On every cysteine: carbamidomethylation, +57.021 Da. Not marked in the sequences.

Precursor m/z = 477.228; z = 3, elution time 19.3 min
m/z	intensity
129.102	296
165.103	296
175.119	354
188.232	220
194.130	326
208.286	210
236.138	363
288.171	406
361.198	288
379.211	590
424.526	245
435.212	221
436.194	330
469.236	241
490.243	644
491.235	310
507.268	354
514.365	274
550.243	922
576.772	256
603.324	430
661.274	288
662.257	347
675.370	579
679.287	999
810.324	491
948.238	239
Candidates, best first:
1) QIHQLMENCTR, 99%
PTMs: only the fixed ones
Elemental formula: C57H96N20O19S2
Cleavages seen: 7 of 10
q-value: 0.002
Observed mass: 1428.662 Da
Residues the ladder does not order: Q1-H3, C9-T10
Labelled peaks: [(175.119, "y1"), (361.198, "b3-H2O"), (379.211, "b3"), (436.194, "y3"), (490.243, "b4-NH3"), (507.268, "b4"), (550.243, "y4"), (603.324, "b5-NH3"), (661.274, "y5-H2O"), (662.257, "y5-NH3"), (679.287, "y5"), (810.324, "y6")]

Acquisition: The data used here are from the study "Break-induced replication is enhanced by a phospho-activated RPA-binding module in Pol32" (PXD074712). Species listed for the study: Escherichia coli and Saccharomyces cerevisiae. Conditions of this sample: material: recombinant Trx-Pol32 RBM (aa 248-264) fusion protein expressed in E. coli; treatment: in vitro kinase reaction with TAP-tagged Cka2. Protein cleavage by trypsin. Instrument: Orbitrap Exploris 480, HCD.